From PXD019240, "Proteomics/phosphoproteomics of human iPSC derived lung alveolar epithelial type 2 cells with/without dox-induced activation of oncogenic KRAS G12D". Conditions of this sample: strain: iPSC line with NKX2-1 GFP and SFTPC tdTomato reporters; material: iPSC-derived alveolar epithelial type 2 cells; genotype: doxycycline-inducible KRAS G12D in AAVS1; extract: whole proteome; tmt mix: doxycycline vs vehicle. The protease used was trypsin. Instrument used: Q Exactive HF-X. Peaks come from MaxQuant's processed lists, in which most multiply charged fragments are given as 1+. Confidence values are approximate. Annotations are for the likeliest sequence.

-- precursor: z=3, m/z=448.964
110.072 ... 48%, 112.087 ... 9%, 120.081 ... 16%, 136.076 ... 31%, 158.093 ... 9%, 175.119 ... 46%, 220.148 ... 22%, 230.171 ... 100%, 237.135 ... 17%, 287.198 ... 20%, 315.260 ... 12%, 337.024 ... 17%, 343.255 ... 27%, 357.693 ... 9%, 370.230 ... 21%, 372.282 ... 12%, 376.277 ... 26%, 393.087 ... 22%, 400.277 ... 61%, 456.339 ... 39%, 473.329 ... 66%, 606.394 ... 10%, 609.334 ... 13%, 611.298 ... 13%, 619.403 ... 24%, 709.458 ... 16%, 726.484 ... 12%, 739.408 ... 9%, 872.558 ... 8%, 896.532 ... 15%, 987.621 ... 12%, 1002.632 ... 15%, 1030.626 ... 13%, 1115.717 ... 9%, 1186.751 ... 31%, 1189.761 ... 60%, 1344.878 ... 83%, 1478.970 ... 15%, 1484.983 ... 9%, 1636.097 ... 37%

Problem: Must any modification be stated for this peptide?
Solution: Yes. Reportable: a TMT 6/10/11-plex tag on the N-terminus and a TMT 6/10/11-plex tag on K7.

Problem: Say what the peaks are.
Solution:
mz,ion
112.087,imm(R-NH3)
136.076,imm(Y)
230.171,cleaved tag
315.260,a1+
343.255,b1+
376.277,y1+
456.339,b2+
473.329,y2+
619.403,b3+
709.458,y4-NH3+
726.484,y4+
872.558,b5+
1002.632,y6+
1344.878,precursor+

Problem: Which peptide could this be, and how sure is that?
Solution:
1. [TMT6plex]-ILYPRPK[TMT6plex] (98%)

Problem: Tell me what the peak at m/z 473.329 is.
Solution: The annotation at m/z 473.329 is y2+, which stands for the last 2 residues (PK), charge 1+.